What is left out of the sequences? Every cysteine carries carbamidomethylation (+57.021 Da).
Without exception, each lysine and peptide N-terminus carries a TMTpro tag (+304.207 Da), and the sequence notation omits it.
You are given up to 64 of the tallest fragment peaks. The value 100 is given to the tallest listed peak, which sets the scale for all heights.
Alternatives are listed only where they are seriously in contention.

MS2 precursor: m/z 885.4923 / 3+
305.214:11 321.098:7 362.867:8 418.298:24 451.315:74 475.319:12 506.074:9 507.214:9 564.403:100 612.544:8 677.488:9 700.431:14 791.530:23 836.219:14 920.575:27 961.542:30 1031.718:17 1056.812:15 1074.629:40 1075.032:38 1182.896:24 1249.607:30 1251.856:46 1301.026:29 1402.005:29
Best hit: LGPQNFIDETSDIENLLK, 99%
Modifications: only the fixed ones; Theoretical neutral mass: 2653.4460 Da; Matched intensity: 56%; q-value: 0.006; Protein match: Ribosome biogenesis protein BMS1 homolog (BMS1, Q14692)
Peak identities:
ion	m/z
y1	451.315
y2	564.403
y3	677.488
y4	791.530
y5	920.575
b1	418.298
b2	475.319
b4	700.431
b6	961.542
b7	1074.629
whole tag	305.214

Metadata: The sample originates from Homo sapiens. Sample details: run type: fraction series; extract: whole proteome (no phospho-enrichment); tmt channels: vehicle (DMSO) or ALK inhibitor (AL1), monoculture or coculture with fibroblasts, 4 replicates each; fraction: 14. enzyme=trypsin. Instrument used: Q Exactive.